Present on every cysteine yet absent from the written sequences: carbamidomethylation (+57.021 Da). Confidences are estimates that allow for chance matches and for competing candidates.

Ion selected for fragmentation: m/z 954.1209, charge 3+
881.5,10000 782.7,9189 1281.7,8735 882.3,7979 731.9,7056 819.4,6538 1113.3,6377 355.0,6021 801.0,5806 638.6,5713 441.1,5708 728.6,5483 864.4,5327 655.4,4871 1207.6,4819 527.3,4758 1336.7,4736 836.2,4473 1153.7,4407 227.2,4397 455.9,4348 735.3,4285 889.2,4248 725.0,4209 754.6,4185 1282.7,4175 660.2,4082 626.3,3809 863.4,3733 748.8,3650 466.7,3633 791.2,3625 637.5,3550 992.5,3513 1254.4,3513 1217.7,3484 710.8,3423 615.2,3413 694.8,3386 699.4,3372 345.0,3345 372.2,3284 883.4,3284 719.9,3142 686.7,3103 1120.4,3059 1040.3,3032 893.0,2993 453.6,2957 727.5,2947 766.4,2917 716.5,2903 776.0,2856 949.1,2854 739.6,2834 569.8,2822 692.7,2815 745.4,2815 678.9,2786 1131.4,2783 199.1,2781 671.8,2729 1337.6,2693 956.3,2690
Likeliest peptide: LRQQQQQQDQPEQSEQPEQHQDK
Match probability: 90%
Chemical formula: C115H182N40O46
Monoisotopic mass: 2859.3132 Da
Cleavages seen: 9 of 22
Residues whose order the peaks leave open: L1-Q6, Q8-D9, P11-E12, Q13-S14, E15-Q16, P17-E18, H20-K23
Fragment ions:
881.5,10000 [y7] 782.7,9189 [?] 1281.7,8735 [b10] 882.3,7979 [?] 731.9,7056 [?] 819.4,6538 [?] 1113.3,6377 [?] 355.0,6021 [?] 801.0,5806 [?] 638.6,5713 [?] 441.1,5708 [?] 728.6,5483 [?] 864.4,5327 [?] 655.4,4871 [y5] 1207.6,4819 [?] 527.3,4758 [y4] 1336.7,4736 [?] 836.2,4473 [?] 1153.7,4407 [b9] 227.2,4397 [?] 455.9,4348 [b7²⁺] 735.3,4285 [?] 889.2,4248 [?] 725.0,4209 [?] 754.6,4185 [b12²⁺] 1282.7,4175 [b10 13C] 660.2,4082 [?] 626.3,3809 [?] 863.4,3733 [?] 748.8,3650 [?] 466.7,3633 [?] 791.2,3625 [?] 637.5,3550 [?] 992.5,3513 [?] 1254.4,3513 [?] 1217.7,3484 [?] 710.8,3423 [?] 615.2,3413 [?] 694.8,3386 [?] 699.4,3372 [?] 345.0,3345 [?] 372.2,3284 [?] 883.4,3284 [?] 719.9,3142 [?] 686.7,3103 [?] 1120.4,3059 [?] 1040.3,3032 [y17²⁺] 893.0,2993 [?] 453.6,2957 [?] 727.5,2947 [?] 766.4,2917 [y6-H2O] 716.5,2903 [?] 776.0,2856 [?] 949.1,2854 [?] 739.6,2834 [?] 569.8,2822 [y9²⁺] 692.7,2815 [?] 745.4,2815 [b12-H2O²⁺] 678.9,2786 [?] 1131.4,2783 [?] 199.1,2781 [?] 671.8,2729 [?] 1337.6,2693 [?] 956.3,2690 [?]

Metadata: organism=Saccharomyces cerevisiae. Peptides were generated by digestion with trypsin. The spectra were recorded on Orbitrap Fusion Lumos. Fragments were measured at unit resolution, so match them within 0.5 m/z.